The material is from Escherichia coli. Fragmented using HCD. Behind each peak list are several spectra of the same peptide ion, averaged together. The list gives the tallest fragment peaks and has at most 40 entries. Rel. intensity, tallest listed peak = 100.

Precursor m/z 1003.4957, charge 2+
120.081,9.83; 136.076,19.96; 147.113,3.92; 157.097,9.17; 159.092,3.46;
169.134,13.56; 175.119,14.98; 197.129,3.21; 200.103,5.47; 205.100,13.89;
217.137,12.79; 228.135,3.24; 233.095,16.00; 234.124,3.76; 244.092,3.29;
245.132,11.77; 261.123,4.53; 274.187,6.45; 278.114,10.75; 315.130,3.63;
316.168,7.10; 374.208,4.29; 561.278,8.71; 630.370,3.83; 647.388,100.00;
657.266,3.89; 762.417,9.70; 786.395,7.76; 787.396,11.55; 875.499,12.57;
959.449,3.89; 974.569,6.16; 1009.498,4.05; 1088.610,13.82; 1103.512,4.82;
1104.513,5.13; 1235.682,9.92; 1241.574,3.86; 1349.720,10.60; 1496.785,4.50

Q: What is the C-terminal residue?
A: Arginine, i.e. R.

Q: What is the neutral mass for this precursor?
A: Neutral mass = 2 × (m/z − 1.00728) = 2004.977 Da.

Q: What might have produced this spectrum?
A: TMYNFNFNVLDPYIVR
Match confidence: high

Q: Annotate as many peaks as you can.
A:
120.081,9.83 imm(F); 136.076,19.96 imm(Y); 147.113,3.92 ?; 157.097,9.17 ?; 159.092,3.46 ?;
169.134,13.56 ?; 175.119,14.98 y_1; 197.129,3.21 ?; 200.103,5.47 ?; 205.100,13.89 a_2;
217.137,12.79 ?; 228.135,3.24 ?; 233.095,16.00 b_2; 234.124,3.76 ?; 244.092,3.29 ?;
245.132,11.77 ?; 261.123,4.53 int(PY); 274.187,6.45 y_2; 278.114,10.75 int(YN); 315.130,3.63 ?;
316.168,7.10 ?; 374.208,4.29 int(PYI); 561.278,8.71 ?; 630.370,3.83 ?; 647.388,100.00 y_5;
657.266,3.89 b_5; 762.417,9.70 y_6; 786.395,7.76 ?; 787.396,11.55 ?; 875.499,12.57 y_7;
959.449,3.89 ?; 974.569,6.16 y_8; 1009.498,4.05 ?; 1088.610,13.82 y_9; 1103.512,4.82 ?;
1104.513,5.13 ?; 1235.682,9.92 y_10; 1241.574,3.86 ?; 1349.720,10.60 y_11; 1496.785,4.50 y_12

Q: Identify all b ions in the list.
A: b2 and b5.

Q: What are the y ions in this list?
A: y1, y2, y5, y6, y7, y8, y9, y10, y11 and y12.